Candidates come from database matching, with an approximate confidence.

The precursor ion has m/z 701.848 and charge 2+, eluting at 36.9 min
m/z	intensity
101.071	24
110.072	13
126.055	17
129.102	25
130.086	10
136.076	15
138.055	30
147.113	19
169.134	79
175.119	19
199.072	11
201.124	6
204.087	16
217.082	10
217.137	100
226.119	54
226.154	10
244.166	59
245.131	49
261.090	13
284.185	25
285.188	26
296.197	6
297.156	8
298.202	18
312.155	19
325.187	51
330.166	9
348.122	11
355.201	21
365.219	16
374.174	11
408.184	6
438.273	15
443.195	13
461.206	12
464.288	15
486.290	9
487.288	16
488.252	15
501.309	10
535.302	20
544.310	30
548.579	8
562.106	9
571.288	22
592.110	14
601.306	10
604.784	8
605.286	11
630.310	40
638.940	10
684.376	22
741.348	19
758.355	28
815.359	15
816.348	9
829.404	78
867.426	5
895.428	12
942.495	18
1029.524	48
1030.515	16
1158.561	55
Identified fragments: 147.113 y1 +K; 244.166 y2 +P; 630.310 y6; 829.404 y8 +AQ; 942.495 y9 +L; 1029.524 y10 +S; 1158.561 y11 +E; 245.131 b2 +LM; 374.174 b3 +E; 461.206 b4 +S; 129.102 y1-18; 130.086 y1-17; 226.154 y2-18; 355.201 y3-18; 741.348 y7-17; 443.195 b4-18; 217.137 a2; 199.072 int. ES-18; 201.124 int. SL; 217.082 int. ES; 261.090 int. ME; 312.155 int. ESL-18; 330.166 int. ESL; 348.122 int. MES; 101.071 imm(Q)
Candidates:
- LMESLAQGAEEPK | confident, 99%
PTMs: none | Molecular formula: C59H99N15O22S | Cleavages seen: 7 of 12 | From protein: Mitogen-activated protein kinase kinase kinase 5 (MAP3K5, Q99683) | Location: 1069-1081 | Organism: Homo sapiens | Order taken from the database: L1-M2, A6-Q7, G8-E11

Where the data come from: Derived from Homo sapiens. Conditions of this sample: tag: FLAG. These are HCD spectra.